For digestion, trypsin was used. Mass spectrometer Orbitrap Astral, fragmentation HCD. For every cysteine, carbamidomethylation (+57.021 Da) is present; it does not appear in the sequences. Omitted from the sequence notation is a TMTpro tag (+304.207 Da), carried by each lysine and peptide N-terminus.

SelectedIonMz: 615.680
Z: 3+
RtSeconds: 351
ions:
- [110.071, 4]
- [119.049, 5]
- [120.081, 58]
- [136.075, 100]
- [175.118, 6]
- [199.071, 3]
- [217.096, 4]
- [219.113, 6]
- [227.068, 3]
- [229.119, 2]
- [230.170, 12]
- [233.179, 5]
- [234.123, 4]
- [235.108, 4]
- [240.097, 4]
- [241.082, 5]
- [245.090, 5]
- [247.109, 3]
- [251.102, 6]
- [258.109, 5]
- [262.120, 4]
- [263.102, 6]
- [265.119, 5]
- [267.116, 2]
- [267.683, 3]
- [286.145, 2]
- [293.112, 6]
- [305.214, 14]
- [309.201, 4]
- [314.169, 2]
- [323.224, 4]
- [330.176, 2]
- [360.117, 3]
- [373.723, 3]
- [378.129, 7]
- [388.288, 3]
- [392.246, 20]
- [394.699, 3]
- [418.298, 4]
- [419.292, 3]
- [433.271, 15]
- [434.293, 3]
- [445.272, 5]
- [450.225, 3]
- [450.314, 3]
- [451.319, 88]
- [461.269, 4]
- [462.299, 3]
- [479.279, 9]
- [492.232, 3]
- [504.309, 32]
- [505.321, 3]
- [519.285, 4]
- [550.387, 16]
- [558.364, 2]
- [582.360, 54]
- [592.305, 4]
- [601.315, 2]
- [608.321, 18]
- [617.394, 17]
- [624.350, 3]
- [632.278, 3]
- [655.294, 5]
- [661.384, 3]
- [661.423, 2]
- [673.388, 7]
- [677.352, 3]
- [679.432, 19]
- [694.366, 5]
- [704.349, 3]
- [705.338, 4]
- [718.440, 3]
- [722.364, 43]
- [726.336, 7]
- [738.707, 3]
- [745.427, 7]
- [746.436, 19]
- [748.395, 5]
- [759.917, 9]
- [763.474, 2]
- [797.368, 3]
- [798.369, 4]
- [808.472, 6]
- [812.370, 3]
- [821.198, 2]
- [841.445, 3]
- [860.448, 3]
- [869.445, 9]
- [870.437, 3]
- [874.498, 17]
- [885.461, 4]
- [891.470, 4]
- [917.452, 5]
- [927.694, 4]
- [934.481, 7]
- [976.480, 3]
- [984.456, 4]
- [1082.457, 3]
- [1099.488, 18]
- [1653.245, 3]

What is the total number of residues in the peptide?
Number of residues: 10.

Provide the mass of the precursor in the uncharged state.
Take the m/z, subtract 1.00728, multiply what remains by 3, and you get 1844.018 Da.

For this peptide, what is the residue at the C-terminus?
That is lysine (K).

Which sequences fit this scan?
QALEQYEEVK
Probability: 0.99

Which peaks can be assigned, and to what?
Imm-Y (136.075), y(1) (451.319), b(2) (504.309), b(4) (746.436), y(3) (679.432), b(5) (874.498), b(3) (617.394), y(2) (550.387), b(1) (433.271), whole tag (305.214), y(4) (808.472), a(4) (718.440), y(1)-17 (434.293), y(3)-18 (661.423), int. ALE (314.169)

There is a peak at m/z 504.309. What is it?
Identity of m/z 504.309: b(2) - the first 2 residues (QA), charge 1+.